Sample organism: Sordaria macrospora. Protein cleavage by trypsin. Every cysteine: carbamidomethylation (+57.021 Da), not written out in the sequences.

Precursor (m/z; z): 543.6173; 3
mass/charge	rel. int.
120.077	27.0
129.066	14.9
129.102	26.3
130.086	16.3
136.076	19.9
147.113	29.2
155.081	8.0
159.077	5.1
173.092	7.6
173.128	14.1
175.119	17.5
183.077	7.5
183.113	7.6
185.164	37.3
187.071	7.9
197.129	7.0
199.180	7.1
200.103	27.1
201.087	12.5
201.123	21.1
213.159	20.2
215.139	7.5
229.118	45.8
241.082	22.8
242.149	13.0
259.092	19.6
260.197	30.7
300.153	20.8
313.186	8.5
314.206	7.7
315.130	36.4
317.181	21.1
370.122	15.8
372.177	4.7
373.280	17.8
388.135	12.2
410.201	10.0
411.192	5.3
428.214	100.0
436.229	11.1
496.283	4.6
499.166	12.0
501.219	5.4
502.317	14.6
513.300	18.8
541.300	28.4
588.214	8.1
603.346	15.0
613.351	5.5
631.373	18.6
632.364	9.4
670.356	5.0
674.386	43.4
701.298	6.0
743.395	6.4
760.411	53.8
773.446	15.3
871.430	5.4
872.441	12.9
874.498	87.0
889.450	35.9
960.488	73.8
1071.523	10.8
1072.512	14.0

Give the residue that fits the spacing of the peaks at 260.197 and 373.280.
Delta = 113.083; match: leucine or isoleucine (L/I) (residue mass 113.084).

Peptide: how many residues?
A total of 14 residues.

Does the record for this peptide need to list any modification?
No modification to report.

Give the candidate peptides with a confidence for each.
* IDAQIQAEEEEILK, 0.99

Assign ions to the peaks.
428.21 [b4] | 960.49 [y8] | 760.41 [y6] | 229.12 [b2] | 315.13 [internal DAQ] | 889.45 [y7] | 260.20 [y2] | 147.11 [y1] | 541.30 [b5] | 200.10 [internal AQ] | 129.10 [y1-H2O] | 241.08 [internal EE-H2O] | 201.12 [a2] | 300.15 [b3] | 259.09 [internal EE] | 513.30 [a5] | 373.28 [y3] | 130.09 [y1-NH3] | 370.12 [internal EEE-H2O] | 242.15 [internal QI] | 201.09 [internal AE] | 388.14 [internal EEE] | 436.23 [y7-H2O 2+] | 1071.52 [y9-NH3] | 410.20 [b4-H2O] | 313.19 [internal AQI] | 187.07 [internal DA] | 173.09 [internal AE-CO] | 183.08 [internal AE-H2O] | 613.35 [y5-H2O] | 501.22 [internal EEEI] | 411.19 [b4-NH3] | 159.08 [internal DA-CO] | 372.18 [internal EEI]

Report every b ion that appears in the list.
b2, b3, b4 and b5.